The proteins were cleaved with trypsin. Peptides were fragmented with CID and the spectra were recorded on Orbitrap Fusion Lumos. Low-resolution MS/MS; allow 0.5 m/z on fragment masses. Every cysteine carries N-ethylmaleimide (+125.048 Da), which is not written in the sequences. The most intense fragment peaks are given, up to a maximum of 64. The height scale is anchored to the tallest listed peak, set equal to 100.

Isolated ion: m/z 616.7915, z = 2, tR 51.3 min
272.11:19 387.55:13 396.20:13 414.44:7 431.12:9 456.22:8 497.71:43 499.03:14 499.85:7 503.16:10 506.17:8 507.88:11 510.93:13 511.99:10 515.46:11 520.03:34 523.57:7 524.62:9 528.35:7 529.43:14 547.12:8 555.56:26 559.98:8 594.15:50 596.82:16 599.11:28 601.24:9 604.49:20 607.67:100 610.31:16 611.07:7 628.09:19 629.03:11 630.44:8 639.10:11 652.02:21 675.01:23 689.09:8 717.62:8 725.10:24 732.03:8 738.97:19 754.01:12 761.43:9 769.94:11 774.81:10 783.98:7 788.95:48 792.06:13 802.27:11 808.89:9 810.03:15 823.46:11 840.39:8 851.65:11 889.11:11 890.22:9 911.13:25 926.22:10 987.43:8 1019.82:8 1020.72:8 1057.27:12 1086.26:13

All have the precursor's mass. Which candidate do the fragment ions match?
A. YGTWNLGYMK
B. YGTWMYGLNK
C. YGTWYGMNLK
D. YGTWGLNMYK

B fits best.

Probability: 99%
Annotation: 607.67 (parent-H2O++); 594.15 (y5); 497.71 (y8-H2O++); 911.13 (y7); 725.10 (y6); 1086.26 (b9); 639.10 (b5); 507.88 (b4); 802.27 (b6); 431.12 (y4); 456.22 (y7++); 783.98 (b6-H2O)